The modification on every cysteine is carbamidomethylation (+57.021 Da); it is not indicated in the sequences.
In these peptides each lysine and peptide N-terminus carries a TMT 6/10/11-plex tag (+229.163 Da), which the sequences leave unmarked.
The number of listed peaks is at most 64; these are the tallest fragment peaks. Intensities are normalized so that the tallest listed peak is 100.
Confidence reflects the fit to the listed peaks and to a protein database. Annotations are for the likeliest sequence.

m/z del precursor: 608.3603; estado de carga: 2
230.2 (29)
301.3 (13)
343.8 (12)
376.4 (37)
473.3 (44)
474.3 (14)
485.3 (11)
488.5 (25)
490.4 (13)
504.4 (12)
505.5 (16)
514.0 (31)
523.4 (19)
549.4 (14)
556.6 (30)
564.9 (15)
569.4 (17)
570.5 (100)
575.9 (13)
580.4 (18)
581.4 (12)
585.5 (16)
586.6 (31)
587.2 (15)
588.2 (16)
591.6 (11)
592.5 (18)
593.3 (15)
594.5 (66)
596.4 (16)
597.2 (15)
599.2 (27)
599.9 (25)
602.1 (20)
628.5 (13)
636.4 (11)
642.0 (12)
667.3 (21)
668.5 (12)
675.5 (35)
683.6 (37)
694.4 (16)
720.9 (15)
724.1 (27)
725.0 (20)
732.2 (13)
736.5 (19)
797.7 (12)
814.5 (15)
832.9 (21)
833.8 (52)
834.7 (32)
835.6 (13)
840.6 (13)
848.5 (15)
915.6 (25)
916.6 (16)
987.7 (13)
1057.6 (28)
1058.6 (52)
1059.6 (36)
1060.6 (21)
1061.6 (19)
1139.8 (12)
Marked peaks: 376.4 -> y1+ +K, 523.4 -> y2+ +F, 580.4 -> y3+ +G, 667.3 -> y4+ +S, 814.5 -> y5+ +F, 915.6 -> y6+ +T, 301.3 -> b1+ +A, 549.4 -> b3+ +TF, 636.4 -> b4+ +S, 840.6 -> b6+ +GF, 505.5 -> y2-H2O+, 675.5 -> b5-H2O+, 668.5 -> y4+ iso1, 916.6 -> y6+ iso1
Match: ATFSGFK
Confidence: good
Also possible: none
PTMs: only the fixed ones | Monoisotopic mass: 1214.7065 Da | Taxon: Homo sapiens | Measured neutral mass: 1214.706 Da | Order not shown by the fragments: none

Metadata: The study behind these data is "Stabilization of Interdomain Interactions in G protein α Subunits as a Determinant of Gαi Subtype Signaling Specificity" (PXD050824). The biological material was derived from Homo sapiens. Proximity-labeling proteomics compared the interaction partners of the closely related G protein subunits Gαi1 and Gαi2 to explain why Gαi1 engages targets such as PDZ-RhoGEF more strongly. Labeled proteins were digested on bead, multiplexed with TMT 11-plex and fractionated, so each run mixes all conditions. Digestion enzyme: trypsin. Instrument used: Orbitrap Fusion. Fragmentation used: CID. MS2 resolution: low (0.5 m/z tolerance).